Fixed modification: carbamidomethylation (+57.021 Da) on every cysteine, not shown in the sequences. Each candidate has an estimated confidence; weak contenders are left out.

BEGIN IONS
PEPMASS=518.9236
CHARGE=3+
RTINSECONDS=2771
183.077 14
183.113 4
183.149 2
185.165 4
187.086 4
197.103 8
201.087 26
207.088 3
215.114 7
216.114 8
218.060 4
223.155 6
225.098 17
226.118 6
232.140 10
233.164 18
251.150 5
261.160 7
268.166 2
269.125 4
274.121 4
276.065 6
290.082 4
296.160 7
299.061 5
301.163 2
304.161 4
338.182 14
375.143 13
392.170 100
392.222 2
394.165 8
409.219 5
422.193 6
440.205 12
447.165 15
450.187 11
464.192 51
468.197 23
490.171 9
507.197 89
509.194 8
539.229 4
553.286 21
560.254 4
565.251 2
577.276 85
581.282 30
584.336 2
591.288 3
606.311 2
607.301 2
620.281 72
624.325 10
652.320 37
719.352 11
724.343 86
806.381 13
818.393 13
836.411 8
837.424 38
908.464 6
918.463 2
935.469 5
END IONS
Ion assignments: int SH-CO (197.103), int SH-H2O (207.088), y(2)-NH3 (215.114), a(2) (216.114), int CG (218.060), int HI-CO (223.155), int SH (225.098), y(2) (232.140), int HI (251.150), int DC (276.065), int SHI (338.182), y(3)-NH3 (375.143), y(3) (392.170), int SHIA (409.219), a(4) (440.205), b(4)-H2O (450.187), b(4) (468.197), y(4)-NH3 (490.171), y(4) (507.197), a(5) (553.286), b(5) (581.282), y(5) (620.281), a(6) (624.325), b(6) (652.320), y(6) (719.352), y(7) (806.381), b(8)-H2O (818.393), b(8) (836.411), b(9) (935.469)
Putative IDs:
  GWSHIAPSVLDCGR: near certain
PTMs: only the fixed ones | Precursor error: +5.2 ppm | Bond coverage: 9 of 13 | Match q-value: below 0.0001 | From protein: Flagellar radial spoke protein-like (LMXM_08_29_0660, E9AM12) | Location: 401-414 | Precursor neutral mass: 1553.749 Da | Residues whose order the peaks leave open: G1-H4, G13-R14

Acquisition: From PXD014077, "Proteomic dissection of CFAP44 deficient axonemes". Sample: Leishmania mexicana MHOM/GT/2001/U1103. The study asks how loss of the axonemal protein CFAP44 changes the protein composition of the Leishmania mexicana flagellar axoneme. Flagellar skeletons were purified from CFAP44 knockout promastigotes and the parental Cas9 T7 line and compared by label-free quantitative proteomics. Sample details: strain: MHOM/GT/2001/U1103 Cas9 T7; material: flagellar skeletons (axonemes) of promastigotes; genotype: parental (Cas9 T7); extract: detergent- and salt-insoluble flagellar skeleton fraction. Digest: trypsin. Instrument: Q Exactive; fragmentation: HCD.